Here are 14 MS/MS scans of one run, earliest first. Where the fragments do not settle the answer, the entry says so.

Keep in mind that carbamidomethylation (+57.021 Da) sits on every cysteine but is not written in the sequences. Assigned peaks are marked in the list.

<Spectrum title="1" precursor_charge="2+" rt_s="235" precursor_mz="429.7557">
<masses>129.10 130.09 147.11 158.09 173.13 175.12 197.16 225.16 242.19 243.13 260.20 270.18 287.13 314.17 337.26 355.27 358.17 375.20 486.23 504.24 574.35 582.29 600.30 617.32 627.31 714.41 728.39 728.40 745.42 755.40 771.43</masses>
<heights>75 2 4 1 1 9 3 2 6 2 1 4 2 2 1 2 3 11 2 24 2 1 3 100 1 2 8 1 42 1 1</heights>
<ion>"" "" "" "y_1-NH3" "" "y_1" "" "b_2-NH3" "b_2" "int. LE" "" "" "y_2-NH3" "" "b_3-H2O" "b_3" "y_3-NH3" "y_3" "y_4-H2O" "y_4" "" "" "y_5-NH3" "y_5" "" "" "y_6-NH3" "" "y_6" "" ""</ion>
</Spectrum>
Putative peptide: IKLEAER
Estimated confidence: strong
Other contenders: nothing close
PTMs: none
Theoretical neutral mass: 857.4971 Da
Backbone bonds with an ion: 5 of 6

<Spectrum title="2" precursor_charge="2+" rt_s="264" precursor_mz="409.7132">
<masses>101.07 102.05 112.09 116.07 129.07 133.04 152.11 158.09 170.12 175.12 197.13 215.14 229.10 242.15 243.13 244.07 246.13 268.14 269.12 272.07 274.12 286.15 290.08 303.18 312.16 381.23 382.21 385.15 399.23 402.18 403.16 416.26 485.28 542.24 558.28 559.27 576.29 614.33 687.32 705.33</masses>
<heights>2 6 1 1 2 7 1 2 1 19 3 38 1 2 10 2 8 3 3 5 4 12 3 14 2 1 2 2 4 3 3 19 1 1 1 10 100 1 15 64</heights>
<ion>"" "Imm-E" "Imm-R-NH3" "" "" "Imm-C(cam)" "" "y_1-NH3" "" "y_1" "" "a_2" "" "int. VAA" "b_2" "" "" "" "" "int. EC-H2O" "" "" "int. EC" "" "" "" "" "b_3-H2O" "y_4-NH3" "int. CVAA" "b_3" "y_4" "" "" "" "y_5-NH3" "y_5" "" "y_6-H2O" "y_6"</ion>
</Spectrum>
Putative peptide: LECVAAR
Estimated confidence: moderate
Other contenders: nothing close

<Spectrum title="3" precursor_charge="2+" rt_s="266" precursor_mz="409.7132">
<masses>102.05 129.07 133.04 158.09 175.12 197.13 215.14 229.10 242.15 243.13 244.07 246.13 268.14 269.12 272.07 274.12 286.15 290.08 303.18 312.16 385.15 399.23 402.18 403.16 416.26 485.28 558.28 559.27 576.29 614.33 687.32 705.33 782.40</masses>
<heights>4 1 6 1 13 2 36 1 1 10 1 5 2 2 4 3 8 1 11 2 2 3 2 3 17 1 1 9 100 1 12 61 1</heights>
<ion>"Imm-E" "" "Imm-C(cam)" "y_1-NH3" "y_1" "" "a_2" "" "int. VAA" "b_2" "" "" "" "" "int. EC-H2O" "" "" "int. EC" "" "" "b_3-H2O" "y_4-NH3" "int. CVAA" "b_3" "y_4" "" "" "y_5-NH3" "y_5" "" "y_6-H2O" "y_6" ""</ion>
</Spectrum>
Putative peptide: LECVAAR
Estimated confidence: moderate
Other contenders: nothing close

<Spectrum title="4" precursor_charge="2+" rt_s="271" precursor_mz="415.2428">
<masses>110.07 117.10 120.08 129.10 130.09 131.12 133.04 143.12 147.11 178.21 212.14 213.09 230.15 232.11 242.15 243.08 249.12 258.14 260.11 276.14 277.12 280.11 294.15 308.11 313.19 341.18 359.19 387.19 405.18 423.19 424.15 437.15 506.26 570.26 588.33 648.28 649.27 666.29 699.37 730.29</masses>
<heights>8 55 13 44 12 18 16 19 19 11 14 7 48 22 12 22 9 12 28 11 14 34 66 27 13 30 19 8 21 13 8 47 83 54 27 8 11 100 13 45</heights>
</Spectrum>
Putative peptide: no peptide assigned

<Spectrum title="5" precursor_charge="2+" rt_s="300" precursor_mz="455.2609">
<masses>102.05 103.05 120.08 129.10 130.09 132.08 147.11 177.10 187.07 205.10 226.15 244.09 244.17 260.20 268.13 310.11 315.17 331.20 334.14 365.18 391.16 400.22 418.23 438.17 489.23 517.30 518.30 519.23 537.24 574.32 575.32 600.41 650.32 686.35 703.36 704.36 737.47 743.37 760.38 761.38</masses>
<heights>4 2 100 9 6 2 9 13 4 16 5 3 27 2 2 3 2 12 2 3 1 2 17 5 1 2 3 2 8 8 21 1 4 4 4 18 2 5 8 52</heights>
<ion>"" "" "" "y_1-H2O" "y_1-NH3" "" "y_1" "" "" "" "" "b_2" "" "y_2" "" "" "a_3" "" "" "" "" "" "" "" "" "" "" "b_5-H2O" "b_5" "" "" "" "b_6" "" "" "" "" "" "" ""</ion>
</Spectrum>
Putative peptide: QDVGHLIK
Estimated confidence: moderate
Other contenders: nothing close
Likely interfering peptide: FGEGVSSPK/2 at m/z 454.23, with 205.10 = b_2, 244.17 = y_2, 331.20 = y_3, 334.14 = b_3, 391.16 = b_4, 418.23 = y_4, 517.30 = y_5, 574.32 = y_6, 703.36 = y_7, 760.38 = y_8

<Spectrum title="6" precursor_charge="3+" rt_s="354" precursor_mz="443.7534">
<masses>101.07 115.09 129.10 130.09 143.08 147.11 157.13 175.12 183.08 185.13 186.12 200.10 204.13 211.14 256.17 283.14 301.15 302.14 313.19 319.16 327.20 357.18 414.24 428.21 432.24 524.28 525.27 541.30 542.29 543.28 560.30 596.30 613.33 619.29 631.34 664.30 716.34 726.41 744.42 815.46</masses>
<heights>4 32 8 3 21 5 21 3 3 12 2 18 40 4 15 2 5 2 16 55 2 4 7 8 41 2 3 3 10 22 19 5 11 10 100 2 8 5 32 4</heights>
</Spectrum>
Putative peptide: not identified

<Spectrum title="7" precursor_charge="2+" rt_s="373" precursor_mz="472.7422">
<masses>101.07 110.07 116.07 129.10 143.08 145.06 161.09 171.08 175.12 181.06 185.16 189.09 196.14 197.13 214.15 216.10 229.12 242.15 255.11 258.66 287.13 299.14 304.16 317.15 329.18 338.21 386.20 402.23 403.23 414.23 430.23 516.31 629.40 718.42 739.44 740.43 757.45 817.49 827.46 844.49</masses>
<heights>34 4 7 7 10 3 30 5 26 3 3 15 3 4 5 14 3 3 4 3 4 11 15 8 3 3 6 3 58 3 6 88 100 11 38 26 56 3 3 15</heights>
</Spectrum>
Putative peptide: none found

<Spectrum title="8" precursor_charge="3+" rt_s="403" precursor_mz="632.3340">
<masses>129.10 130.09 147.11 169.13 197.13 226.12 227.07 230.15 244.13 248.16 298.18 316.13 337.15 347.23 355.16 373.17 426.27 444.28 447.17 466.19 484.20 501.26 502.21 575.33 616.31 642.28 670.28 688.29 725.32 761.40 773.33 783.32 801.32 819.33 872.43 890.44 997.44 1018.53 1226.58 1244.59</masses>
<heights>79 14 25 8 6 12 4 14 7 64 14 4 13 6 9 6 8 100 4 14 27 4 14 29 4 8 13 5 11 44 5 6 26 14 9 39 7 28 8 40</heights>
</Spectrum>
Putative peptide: unidentified

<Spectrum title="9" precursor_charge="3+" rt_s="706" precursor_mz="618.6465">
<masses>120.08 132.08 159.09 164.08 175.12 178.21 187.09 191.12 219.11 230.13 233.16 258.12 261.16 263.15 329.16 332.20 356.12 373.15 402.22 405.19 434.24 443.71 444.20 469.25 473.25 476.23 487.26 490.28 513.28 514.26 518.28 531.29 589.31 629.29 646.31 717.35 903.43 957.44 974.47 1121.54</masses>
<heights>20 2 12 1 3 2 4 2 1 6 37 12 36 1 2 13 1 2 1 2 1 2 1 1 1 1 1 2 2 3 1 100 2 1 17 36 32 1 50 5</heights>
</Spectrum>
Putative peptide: no reliable match

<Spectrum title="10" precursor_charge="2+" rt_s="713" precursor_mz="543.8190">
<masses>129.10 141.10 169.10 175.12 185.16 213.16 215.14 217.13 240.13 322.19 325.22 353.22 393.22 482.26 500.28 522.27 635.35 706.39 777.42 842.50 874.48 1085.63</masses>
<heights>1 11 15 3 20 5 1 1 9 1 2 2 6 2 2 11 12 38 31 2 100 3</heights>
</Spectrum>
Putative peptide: none found

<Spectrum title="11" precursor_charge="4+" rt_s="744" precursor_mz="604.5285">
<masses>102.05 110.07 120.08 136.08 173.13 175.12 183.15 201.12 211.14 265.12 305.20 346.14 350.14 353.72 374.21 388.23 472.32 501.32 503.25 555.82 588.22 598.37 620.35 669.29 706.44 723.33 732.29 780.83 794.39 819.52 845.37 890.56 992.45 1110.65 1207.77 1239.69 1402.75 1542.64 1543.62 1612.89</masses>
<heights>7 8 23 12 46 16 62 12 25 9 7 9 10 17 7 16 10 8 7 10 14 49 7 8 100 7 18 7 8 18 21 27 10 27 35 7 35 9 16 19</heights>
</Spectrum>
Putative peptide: unidentified

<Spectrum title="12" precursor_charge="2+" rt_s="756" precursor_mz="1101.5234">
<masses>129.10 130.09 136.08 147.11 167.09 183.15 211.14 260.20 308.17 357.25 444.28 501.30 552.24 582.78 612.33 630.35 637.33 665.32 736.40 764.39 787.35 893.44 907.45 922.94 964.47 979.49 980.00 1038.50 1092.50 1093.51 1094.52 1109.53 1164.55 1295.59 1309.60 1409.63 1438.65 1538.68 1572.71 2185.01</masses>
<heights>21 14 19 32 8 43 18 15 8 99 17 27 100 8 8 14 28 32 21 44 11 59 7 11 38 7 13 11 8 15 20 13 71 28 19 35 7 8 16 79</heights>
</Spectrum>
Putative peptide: no confident match

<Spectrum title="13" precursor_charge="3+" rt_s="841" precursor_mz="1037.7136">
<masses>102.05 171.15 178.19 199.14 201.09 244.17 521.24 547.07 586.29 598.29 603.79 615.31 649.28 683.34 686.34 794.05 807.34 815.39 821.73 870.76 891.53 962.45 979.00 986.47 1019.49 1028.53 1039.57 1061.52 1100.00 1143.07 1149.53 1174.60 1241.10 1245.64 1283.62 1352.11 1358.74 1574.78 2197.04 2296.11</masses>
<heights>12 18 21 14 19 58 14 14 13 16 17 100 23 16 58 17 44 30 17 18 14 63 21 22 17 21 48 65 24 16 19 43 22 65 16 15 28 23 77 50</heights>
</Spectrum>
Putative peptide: no reliable match

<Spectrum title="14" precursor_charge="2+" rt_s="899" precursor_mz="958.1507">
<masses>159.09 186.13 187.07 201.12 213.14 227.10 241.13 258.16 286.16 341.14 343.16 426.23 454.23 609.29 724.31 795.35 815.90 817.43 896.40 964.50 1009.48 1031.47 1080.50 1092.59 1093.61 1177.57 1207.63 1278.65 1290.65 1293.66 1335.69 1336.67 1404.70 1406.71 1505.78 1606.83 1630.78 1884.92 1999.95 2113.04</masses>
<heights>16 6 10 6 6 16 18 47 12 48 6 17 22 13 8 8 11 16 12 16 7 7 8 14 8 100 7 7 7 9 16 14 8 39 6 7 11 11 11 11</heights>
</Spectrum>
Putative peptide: unidentified

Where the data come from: Digest: trypsin. Spectra from Orbitrap Fusion Lumos.